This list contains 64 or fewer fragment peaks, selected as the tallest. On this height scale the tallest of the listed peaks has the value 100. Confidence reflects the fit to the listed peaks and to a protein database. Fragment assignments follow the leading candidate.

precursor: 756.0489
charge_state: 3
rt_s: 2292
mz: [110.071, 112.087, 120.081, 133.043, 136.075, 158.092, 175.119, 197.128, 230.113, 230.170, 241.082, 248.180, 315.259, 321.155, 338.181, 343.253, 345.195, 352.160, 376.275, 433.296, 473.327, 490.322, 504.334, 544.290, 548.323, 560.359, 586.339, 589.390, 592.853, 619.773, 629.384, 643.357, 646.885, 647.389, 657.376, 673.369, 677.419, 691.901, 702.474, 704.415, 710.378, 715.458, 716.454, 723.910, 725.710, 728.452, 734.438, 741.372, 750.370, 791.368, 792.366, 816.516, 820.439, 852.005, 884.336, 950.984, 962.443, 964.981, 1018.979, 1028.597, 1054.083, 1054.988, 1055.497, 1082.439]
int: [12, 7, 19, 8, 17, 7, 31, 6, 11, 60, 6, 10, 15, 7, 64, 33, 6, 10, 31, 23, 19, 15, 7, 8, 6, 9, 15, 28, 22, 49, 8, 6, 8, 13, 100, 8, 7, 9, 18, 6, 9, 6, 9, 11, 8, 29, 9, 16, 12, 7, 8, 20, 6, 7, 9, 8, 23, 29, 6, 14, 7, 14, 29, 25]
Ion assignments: y(1) +R 175.119; y(2) +Y 338.181; y(6) 884.336; y(8) +PT 1082.439; y(9)++ +R 619.773; y(15)++ 962.443; b(1) +[+229.1629]-I 343.253; b(2) +F 490.322; b(3) +V 589.390; b(4) +I 702.474; b(5) +N 816.516; b(7) +PD 1028.597; b(8)++ +R 592.853; b(10)++ +PT 691.901; b(12)++ +PC[+57.0215] 820.439; b(14)++ +C[+57.0215]E 964.981; y(1)-NH3 158.092; y(2)-NH3 321.155; a(1) 315.259; parent-NH3+++ 750.370; immonium R-NH3 112.087; immonium F 120.081; immonium C(cam) 133.043; immonium Y 136.075; tag ion 230.170
Interpretation: [+229.1629]-IFVINPDRPTPC[+57.0215]C[+57.0215]EYR, probability 99%
Molecular formula: C97[13C]4H157N26[15N]O28S2 | Monoisotopic mass: 2265.1237 Da | Mass error: +0.5 ppm | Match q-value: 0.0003 | From protein: Carbon starvation protein A (DQK91_07915, A0A6P1ZIV6) | Residues: 25-40 | Residues the ladder does not order: P6-D7, P9-T10, P11-C12, C13-E14

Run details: Material from Oceanidesulfovibrio marinus was analysed. Experimental condition: run type: fraction series; strain: CS1; material: cells. Peptides were produced with trypsin as the protease. Peptides were fragmented with HCD and the spectra were recorded on Q Exactive Plus.